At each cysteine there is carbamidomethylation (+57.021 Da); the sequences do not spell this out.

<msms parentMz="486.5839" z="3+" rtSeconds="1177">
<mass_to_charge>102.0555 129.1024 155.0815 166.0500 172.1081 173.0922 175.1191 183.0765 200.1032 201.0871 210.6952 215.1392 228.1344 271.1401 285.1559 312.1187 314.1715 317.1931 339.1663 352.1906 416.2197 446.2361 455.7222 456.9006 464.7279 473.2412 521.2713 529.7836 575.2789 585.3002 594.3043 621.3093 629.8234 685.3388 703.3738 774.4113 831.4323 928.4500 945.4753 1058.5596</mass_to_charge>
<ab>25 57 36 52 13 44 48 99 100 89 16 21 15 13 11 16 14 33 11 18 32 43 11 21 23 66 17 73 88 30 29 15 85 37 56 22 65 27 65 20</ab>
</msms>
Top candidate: AQAELNGAKEEAAR (prob. 0.99)
Elemental formula: C59H100N20O23; Monoisotopic mass: 1456.7270 Da; Share of listed intensity explained: 84%; Bonds covered: 11 of 13; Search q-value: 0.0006; Neutral mass: 1456.730 Da
Assigned peaks:
102.0555,Imm-E
172.1081,a2
173.0922,internal AE-CO
175.1191,y1
183.0765,b2-NH3
200.1032,b2
201.0871,internal AE
228.1344,internal LN
271.1401,b3
285.1559,internal LNG
314.1715,internal AEL
317.1931,y3
352.1906,y6 2+
416.2197,y8 2+
446.2361,y4
464.7279,y9-NH3 2+
473.2412,y9 2+
521.2713,y10-NH3 2+
529.7836,y10 2+
575.2789,y5
585.3002,y11-H2O 2+
594.3043,y11 2+
621.3093,y12-NH3 2+
629.8234,y12 2+
685.3388,y13-NH3 2+
703.3738,y6
774.4113,y7
831.4323,y8
928.4500,y9-NH3
945.4753,y9
1058.5596,y10

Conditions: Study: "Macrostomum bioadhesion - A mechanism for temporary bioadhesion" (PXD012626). Species: Macrostomum lignano. The sample: strain: DV1. For digestion, trypsin was used. Instrument and fragmentation method: Q Exactive, HCD.